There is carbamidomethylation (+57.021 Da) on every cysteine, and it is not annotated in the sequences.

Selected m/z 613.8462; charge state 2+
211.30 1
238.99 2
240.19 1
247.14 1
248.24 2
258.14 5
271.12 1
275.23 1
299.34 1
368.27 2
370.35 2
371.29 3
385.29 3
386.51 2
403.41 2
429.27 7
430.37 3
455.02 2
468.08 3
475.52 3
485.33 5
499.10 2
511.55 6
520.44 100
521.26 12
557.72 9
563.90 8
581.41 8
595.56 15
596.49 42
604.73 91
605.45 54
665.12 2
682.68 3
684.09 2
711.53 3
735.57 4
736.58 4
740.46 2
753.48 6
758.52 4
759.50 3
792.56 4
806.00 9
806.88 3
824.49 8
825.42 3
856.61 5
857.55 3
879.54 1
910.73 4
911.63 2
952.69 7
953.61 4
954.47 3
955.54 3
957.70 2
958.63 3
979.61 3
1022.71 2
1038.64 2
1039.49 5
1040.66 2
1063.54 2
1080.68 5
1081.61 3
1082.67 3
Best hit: (+42.01)-ARTPLTAAQQK
How sure: 0.80
Observed mass: 1225.678 Da
Assigned peaks: y2-NH3 258.14, y2 275.23, b3 371.29, y3-H2O 385.29, y3 403.41, y10(2+) 557.72, b5 581.41, precursor-H2O(2+) 604.73, b7-H2O 735.57, b7 753.48, b8 824.49, b8 iso1 825.42, y8 856.61, y8 iso1 857.55, b9 952.69, b9 iso1 953.61, y9 957.70, b10 1080.68, b10 iso1 1081.61

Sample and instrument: Species of origin: Homo sapiens. The sample: strain: MCF-7; material: cells; extract: immunoprecipitate, in-gel trypsin digest. Enzyme: trypsin. Fragment tolerance: 0.5 m/z.